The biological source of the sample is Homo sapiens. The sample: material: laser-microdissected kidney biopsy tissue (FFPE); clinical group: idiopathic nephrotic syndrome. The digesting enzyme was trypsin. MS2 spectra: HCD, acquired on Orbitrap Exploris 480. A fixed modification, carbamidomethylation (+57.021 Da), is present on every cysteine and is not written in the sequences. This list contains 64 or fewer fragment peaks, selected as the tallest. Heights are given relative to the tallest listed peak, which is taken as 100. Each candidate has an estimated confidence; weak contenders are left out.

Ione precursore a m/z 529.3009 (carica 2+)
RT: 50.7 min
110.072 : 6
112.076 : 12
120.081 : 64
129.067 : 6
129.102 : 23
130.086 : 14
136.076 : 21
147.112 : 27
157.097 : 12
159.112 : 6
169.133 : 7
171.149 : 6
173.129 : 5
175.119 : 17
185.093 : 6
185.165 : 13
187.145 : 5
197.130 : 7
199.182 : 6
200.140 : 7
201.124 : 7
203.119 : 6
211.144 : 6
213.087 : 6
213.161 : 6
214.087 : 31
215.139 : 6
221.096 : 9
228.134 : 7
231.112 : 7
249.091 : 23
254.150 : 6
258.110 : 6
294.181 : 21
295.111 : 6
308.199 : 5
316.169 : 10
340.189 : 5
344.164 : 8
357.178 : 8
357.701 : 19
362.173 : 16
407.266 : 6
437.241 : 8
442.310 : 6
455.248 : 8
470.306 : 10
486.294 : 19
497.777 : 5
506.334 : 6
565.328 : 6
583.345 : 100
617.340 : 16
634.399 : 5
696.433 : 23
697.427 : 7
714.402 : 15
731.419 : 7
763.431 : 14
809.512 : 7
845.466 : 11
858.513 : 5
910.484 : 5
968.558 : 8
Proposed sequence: M(ox)TILPPLEK
Certainty: 0.99
Precursor error: -1.6 ppm
Matched intensity: 38%
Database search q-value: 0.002
Source protein: Alanine aminotransferase 1 (GPT, P24298)
Peak annotations: y1-H2O at 129.102, y1-NH3 at 130.086, y1 at 147.112, b2-CH4SO at 185.093, a2 at 221.096, b2 at 249.091, internal-LPP at 308.199, internal-PLE at 340.189, b3-H2O at 344.164, b3 at 362.173, internal-PPLE at 437.241, y4 at 486.294, y5-H2O at 565.328, y5 at 583.345, y6 at 696.433, y7 at 809.512